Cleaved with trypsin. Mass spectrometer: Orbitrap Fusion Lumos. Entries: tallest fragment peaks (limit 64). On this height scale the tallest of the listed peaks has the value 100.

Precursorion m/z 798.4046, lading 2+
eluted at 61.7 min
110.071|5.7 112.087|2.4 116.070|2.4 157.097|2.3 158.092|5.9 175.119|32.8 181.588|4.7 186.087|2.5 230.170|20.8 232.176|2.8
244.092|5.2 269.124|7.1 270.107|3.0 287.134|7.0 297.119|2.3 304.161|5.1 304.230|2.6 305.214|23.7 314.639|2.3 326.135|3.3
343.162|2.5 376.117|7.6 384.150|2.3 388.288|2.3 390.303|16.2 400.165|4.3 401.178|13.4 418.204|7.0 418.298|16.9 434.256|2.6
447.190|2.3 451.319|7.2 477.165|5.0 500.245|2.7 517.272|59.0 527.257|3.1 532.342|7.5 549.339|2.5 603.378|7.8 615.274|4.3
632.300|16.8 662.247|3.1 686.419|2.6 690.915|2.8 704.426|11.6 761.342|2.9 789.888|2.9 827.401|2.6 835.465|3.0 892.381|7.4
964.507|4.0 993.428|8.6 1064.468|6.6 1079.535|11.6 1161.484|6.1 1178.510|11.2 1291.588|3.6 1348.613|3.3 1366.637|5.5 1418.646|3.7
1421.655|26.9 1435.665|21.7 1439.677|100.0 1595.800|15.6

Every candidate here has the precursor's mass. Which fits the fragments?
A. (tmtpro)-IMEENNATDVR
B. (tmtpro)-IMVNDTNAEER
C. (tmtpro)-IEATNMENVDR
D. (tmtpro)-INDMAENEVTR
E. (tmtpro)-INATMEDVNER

Option E: (tmtpro)-INATMEDVNER. Series b and y, matched ions: 4 for A, 5 for B, 5 for C, 5 for D and 17 for E.

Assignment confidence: 0.99
Peak labels: 517.272: y4, 175.119: y1, 305.214: tag ion, 418.298: b1, 632.300: y5, 390.303: a1, 1595.800: precursor, 401.178: y3-NH3, 704.426: b4, 1079.535: b7, 1178.510: y10, 993.428: y8, 603.378: b3, 376.117: internal-MED, 532.342: b2, 892.381: y7, 418.204: y3, 287.134: y2-NH3, 1064.468: y9, 1161.484: y10-NH3, 158.092: y1-NH3, 244.092: internal-NE, 304.161: y2, 477.165: internal-TMED, 615.274: y5-NH3, 964.507: b6, 835.465: b5, 789.888: precursor-NH3^2, 761.342: y6, 500.245: y4-NH3, 686.419: b4-H2O, 186.087: internal-NA, 343.162: internal-VNE, 112.087: immonium R-NH3